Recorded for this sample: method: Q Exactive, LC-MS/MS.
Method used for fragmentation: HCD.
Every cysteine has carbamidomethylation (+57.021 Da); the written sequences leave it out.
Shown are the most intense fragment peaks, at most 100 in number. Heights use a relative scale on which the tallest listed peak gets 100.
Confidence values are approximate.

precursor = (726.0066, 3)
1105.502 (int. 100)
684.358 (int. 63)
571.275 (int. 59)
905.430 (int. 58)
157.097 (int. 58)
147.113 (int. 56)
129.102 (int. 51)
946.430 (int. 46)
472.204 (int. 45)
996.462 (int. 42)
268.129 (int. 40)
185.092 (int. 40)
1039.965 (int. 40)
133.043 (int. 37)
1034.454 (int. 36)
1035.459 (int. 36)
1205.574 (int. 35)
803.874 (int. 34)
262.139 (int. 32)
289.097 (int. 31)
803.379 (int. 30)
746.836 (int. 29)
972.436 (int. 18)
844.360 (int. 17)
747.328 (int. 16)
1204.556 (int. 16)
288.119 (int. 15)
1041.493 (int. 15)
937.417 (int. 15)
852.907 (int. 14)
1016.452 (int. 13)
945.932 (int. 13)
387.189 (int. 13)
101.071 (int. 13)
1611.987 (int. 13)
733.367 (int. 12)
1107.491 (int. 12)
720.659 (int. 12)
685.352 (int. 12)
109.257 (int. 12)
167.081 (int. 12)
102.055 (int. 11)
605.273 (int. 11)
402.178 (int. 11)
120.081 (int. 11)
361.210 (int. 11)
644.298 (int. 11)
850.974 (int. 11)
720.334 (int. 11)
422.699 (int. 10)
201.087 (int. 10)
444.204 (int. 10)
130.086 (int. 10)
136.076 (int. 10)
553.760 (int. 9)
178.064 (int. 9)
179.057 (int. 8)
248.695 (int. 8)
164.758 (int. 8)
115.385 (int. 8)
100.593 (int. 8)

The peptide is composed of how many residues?
20 amino acid residues.

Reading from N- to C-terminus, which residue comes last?
Lysine, symbol K.

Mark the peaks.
{"147.113": "y1", "262.139": "y2", "361.210": "y3", "605.273": "y5", "733.367": "y6", "905.430": "y8", "1034.454": "y9", "1105.502": "y10", "1204.556": "y11", "746.836": "y13++", "803.379": "y14++", "852.907": "y15++", "945.932": "y17++", "996.462": "y18++", "1039.965": "y19++", "185.092": "b2", "472.204": "b5", "571.275": "b6", "684.358": "b7", "972.436": "b9", "129.102": "y1-H2O", "130.086": "y1-NH3", "444.204": "y8-H2O++", "1016.452": "y9-H2O", "937.417": "y17-NH3++", "167.081": "b2-H2O", "268.129": "b3-H2O", "157.097": "a2", "720.334": "prec-NH3+++", "201.087": "internal-AE", "288.119": "internal-TGE", "289.097": "internal-CQ", "387.189": "internal-TGEV", "402.178": "internal-ICQ", "101.071": "imm Q", "102.055": "imm E", "133.043": "imm C(cam)", "803.874": "y14++ isotope", "1035.459": "y9 isotope"}

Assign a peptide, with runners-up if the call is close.
PSTGEVICQVAEGDKEDVDK [high, 99%]

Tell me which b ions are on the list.
b2, b5, b6, b7 and b9.

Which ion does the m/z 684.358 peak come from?
The identity of the m/z 684.358 peak is b7: the first 7 residues (PSTGEVI), charge 1+.

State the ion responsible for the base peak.
At m/z 1105.502: y10, corresponding to the last 10 residues (AEGDKEDVDK), charge 1+.